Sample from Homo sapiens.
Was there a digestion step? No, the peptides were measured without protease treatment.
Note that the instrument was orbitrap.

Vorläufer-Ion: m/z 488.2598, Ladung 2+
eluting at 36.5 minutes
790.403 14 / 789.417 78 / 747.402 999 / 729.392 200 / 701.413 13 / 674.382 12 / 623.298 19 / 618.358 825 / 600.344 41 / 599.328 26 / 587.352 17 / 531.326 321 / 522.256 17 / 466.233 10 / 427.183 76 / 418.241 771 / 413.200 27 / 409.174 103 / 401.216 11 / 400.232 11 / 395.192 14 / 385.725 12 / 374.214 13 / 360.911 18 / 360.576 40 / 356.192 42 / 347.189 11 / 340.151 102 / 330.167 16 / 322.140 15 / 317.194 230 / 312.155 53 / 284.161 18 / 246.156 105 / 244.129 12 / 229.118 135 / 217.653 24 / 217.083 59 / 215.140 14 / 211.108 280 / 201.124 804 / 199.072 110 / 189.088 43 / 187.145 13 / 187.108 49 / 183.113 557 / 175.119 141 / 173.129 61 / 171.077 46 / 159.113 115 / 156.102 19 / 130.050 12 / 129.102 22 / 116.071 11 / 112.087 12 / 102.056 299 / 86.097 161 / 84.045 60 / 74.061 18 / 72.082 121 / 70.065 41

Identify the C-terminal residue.
R = arginine.

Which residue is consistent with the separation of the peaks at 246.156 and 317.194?
The interval measures 71.038 and matches alanine (A), residue mass 71.037.

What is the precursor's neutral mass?
974.505 Da, found by subtracting 1.00728 from the m/z and multiplying the difference by 2.

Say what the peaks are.
175.12 (y1 +R), 246.16 (y2 +A), 317.19 (y3 +A), 418.24 (y4 +T), 531.33 (y5 +L), 618.36 (y6 +S), 747.40 (y7 +E), 229.12 (b2 +EV), 400.23 (y4-18), 401.22 (y4-17), 600.34 (y6-18), 729.39 (y7-18), 211.11 (b2-18), 340.15 (b3-18), 427.18 (b4-18), 102.06 (a1), 201.12 (a2), 330.17 (a3), 187.15 (LT-28 internal), 189.09 (ES-28 internal), 199.07 (ES-18 internal), 215.14 (LT internal), 217.08 (ES internal), 244.13 (TAA internal), 72.08 (immonium V), 74.06 (immonium T), 84.05 (immonium E-18), 86.10 (immonium L/I), 112.09 (immonium R-17)

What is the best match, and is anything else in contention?
1) EVESLTAAR (prob. 0.99)